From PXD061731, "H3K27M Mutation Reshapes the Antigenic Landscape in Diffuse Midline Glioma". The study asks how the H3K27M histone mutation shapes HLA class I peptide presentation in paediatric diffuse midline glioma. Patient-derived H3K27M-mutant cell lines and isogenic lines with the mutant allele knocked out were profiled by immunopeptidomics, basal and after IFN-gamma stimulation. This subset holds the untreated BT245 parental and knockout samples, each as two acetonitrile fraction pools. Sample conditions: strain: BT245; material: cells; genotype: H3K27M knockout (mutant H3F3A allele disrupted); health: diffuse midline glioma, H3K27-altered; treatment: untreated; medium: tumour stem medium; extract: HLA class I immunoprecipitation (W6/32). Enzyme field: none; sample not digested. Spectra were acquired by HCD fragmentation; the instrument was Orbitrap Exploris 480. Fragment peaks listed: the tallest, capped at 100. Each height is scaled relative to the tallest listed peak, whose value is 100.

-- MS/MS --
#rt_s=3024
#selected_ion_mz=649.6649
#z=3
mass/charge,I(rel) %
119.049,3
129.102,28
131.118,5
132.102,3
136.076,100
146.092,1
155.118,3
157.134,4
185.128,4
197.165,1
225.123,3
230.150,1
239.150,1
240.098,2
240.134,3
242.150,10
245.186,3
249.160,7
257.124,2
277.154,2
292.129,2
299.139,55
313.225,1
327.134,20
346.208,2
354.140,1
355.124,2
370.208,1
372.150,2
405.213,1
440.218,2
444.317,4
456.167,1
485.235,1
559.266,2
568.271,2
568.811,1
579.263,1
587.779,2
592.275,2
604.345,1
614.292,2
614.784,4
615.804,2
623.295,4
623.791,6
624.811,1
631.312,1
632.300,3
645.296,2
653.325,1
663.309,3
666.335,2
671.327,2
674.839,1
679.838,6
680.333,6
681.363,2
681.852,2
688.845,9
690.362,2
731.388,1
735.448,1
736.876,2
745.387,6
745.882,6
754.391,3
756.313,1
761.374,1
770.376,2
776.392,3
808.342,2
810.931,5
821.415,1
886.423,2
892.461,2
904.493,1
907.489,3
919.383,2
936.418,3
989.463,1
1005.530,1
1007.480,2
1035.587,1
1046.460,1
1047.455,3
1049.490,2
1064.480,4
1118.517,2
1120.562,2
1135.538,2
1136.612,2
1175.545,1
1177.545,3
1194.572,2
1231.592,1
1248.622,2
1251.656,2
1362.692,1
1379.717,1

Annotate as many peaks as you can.
132.102 y1
136.076 Imm-Y
157.134 AL-CO internal
185.128 AL internal
230.150 TK internal
242.150 IQ internal
245.186 y2
249.160 YI-CO internal
257.124 QQ internal
277.154 YI internal
292.129 YQ internal
299.139 a2
313.225 KAL internal
327.134 b2
370.208 IQQ internal
372.150 QQD internal
405.213 YIQ internal
440.218 b3
444.317 y4
485.235 IQQD internal
568.271 b4
681.363 y12-H2O++
681.852 y12-NH3++
690.362 y12++
745.387 y13-H2O++
745.882 y13-NH3++
754.391 y13++
810.931 y14++
892.461 y15++
907.489 y8
1035.587 y9
1251.656 y11
1362.692 y12-NH3
1379.717 y12

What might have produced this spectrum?
YYIQQDTKGDYQKALL (99%)

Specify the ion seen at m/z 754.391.
m/z 754.391: y13++, the last 13 residues (QQDTKGDYQKALL), charge 2+.